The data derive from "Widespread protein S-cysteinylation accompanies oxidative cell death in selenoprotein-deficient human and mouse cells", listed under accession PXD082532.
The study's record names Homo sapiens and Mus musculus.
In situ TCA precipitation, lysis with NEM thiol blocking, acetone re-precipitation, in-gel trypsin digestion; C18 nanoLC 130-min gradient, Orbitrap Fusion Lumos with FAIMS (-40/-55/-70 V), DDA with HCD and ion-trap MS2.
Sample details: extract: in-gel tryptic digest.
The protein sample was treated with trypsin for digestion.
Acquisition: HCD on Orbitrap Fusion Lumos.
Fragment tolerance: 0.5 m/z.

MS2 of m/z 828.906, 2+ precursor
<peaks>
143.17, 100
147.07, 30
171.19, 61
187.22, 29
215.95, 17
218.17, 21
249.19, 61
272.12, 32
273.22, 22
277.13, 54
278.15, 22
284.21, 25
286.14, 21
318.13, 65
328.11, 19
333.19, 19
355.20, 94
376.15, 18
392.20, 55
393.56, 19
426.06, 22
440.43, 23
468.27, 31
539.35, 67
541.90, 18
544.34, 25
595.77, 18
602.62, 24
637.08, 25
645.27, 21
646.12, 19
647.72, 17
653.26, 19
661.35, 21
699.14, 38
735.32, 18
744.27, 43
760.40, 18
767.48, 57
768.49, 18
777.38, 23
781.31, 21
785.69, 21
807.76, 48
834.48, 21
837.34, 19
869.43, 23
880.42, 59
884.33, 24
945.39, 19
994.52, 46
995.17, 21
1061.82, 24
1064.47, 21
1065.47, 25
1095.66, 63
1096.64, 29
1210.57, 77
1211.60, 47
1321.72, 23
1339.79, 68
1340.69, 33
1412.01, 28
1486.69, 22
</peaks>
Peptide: GLFEDTNLC(+125.05)AIHAK 99%
Formula: C73H113N19O23S; Intensity explained: 54%; Cleavage: one end was not made by the enzyme; Order not fixed by the main ion series: G1-L2
Assignments: a(2) at 143.17, y(1) at 147.07, b(2) at 171.19, y(2) at 218.17, b(3) at 318.13, y(3) at 355.20, y(4) at 468.27, y(5) at 539.35, b(5)-H2O at 544.34, b(6)-H2O at 645.27, y(11)-H2O++ at 661.35, y(12)++ at 744.27, b(7)-NH3 at 760.40, y(6) at 767.48, y(6) M+1 at 768.49, b(7) at 777.38, y(7) at 880.42, y(8) at 994.52, y(9) at 1095.66, y(9) M+1 at 1096.64, y(10) at 1210.57, y(10) M+1 at 1211.60, y(11)-H2O at 1321.72, y(11) at 1339.79, y(11) M+1 at 1340.69, y(12) at 1486.69